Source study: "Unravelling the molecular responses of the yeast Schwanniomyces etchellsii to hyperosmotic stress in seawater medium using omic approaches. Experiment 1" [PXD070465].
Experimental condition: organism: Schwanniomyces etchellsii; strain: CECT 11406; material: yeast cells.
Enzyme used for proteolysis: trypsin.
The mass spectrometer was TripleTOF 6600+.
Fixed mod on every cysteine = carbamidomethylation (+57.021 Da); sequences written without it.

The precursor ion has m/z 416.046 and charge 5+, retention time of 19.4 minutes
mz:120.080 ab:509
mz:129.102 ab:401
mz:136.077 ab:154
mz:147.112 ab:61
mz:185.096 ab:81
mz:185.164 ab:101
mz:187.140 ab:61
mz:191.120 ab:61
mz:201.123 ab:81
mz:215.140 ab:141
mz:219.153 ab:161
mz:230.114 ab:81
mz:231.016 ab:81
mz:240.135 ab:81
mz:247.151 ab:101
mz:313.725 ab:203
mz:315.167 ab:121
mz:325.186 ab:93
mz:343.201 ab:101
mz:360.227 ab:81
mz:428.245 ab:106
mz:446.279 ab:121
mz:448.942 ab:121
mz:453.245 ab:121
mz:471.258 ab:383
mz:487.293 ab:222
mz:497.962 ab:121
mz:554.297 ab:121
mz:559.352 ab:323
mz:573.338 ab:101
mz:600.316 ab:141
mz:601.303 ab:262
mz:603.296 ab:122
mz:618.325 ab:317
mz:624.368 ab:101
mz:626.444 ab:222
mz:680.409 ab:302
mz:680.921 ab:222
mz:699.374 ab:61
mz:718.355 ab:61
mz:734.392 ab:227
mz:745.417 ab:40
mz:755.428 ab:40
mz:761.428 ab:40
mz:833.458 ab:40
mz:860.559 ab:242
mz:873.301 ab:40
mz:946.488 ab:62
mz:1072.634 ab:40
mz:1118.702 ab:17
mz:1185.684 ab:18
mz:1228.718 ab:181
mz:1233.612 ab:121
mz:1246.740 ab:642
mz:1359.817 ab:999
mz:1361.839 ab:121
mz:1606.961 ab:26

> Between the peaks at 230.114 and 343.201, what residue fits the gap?
For a gap of 113.087, the match is leucine or isoleucine (L/I), with residue mass 113.084.

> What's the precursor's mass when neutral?
Result 2075.194 Da; calc: (m/z − 1.00728) × 5.

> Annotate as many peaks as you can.
y5	626.444
y5++	313.725
y7 +PH	860.559
y9++ +EK	559.352
y10 +E	1246.740
y11 +L	1359.817
y11++	680.409
b2 +QT	230.114
b3 +I	343.201
b4 +Q	471.258
b5 +F	618.325
b14+++	554.297
y10-H2O	1228.718
b3-H2O	325.186
b4-H2O	453.245
b5-H2O	600.316
b5-NH3	601.303
b6-H2O	699.374
internal TI	215.140
imm F	120.080

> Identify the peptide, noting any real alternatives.
QTIQFVLEEKPHPLLKR (99%)